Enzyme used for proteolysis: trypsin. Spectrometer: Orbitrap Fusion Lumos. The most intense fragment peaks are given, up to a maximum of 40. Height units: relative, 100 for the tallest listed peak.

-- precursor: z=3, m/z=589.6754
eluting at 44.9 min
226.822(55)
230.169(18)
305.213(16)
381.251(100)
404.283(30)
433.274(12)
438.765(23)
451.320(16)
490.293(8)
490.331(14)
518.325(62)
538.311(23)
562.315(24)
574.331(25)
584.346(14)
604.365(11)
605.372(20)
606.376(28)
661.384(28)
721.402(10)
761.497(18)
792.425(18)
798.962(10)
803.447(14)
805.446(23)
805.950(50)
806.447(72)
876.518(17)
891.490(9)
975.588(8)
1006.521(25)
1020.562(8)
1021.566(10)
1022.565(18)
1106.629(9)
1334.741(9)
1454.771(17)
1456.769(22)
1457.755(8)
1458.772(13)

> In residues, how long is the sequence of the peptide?
10 amino acid residues.

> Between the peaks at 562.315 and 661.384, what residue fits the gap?
A difference of 99.069 is observed; it matches valine (V), residue mass 99.068.

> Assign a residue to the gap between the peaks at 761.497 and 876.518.
The peaks are 115.021 apart, matching asparagine (N) with deamidation with residue mass 115.027.

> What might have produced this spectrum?
(+304.21)-QEVMVN(+0.98)GK(+304.21)PR 99%

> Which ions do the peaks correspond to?
381.251: y4++ | 661.384: b3 | 1006.521: b6 | 562.315: b2 | 438.765: y5++ | 761.497: y4 | 792.425: b4 | 876.518: y5 | 305.213: intact tag | 433.274: b1 | 891.490: b5 | 1106.629: y7 | 1334.741: y9 | 975.588: y6

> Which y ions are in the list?
y4, y5, y6, y7 and y9.